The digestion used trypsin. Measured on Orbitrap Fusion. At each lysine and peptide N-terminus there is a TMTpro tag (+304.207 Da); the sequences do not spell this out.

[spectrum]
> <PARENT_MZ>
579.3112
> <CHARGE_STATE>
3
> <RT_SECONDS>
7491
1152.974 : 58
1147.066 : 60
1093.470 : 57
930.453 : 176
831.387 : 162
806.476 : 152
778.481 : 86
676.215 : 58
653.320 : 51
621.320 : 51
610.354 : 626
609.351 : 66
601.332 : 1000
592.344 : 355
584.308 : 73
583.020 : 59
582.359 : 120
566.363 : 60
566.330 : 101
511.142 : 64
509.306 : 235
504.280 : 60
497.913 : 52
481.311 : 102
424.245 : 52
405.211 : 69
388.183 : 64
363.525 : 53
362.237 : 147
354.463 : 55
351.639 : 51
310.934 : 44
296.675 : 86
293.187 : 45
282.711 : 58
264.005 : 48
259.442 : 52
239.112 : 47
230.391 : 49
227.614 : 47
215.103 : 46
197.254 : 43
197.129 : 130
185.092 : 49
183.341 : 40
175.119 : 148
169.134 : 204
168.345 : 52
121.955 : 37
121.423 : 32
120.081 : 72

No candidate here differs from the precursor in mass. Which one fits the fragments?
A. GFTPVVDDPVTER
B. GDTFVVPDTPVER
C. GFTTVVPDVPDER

Select A (GFTPVVDDPVTER).

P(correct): 0.99
Ions assigned: 175.119 [y1 +R] | 405.211 [y3 +TE] | 504.280 [y4 +V] | 601.332 [y5 +P] | 831.387 [y7 +DD] | 930.453 [y8 +V] | 362.237 [b1 +G] | 509.306 [b2 +F] | 610.354 [b3 +T] | 806.476 [b5 +PV] | 388.183 [y3-NH3] | 584.308 [y5-NH3] | 592.344 [b3-H2O] | 481.311 [a2] | 582.359 [a3] | 778.481 [a5] | 169.134 [int. PV-CO] | 197.129 [int. PV] | 215.103 [int. VD] | 120.081 [F immonium]